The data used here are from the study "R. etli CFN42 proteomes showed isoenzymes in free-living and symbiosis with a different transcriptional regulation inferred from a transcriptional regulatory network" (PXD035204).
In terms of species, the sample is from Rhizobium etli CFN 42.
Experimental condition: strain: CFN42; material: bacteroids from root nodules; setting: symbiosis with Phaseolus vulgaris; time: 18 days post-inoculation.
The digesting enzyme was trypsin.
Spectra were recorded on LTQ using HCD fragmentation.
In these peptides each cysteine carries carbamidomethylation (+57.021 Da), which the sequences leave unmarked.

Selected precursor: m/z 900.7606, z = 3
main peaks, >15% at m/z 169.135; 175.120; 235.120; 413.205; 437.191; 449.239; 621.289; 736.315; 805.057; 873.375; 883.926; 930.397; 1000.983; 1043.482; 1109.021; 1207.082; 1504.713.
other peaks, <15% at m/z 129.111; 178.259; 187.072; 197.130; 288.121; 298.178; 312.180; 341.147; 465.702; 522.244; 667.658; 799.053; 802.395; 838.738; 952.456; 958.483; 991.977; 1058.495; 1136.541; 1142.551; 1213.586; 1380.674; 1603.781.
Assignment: ADTPVTDPHYVGSFAVLGHDGDHHR
Probability correct: 0.99
Modifications: none
Backbone bonds with an ion: 19 of 24
Protein: Monophenol monooxygenase protein (RHE_PD00076, Q8KIL0)
Position in protein: 529-553
Ions assigned: y1 at 175.120, y2 at 312.180, y3 at 449.239, y5 at 621.289, y6 at 736.315, y7 at 873.375, y7^2+ at 437.191, y8 at 930.397, y8^2+ at 465.702, y9 at 1043.482, y9^2+ at 522.244, y10 at 1142.551, y11 at 1213.586, y14 at 1504.713, y15 at 1603.781, y15^2+ at 802.395, y16^2+ at 883.926, y17^2+ at 952.456, y18^2+ at 1000.983, y19^2+ at 1058.495, y20^2+ at 1109.021, y22^2+ at 1207.082, y22^3+ at 805.057, y23^3+ at 838.738, b2 at 187.072, b3 at 288.121, y18-18^2+ at 991.977, internal PV-28 at 169.135, internal PV at 197.130, internal PH at 235.120, internal TPV at 298.178, internal DTPV at 413.205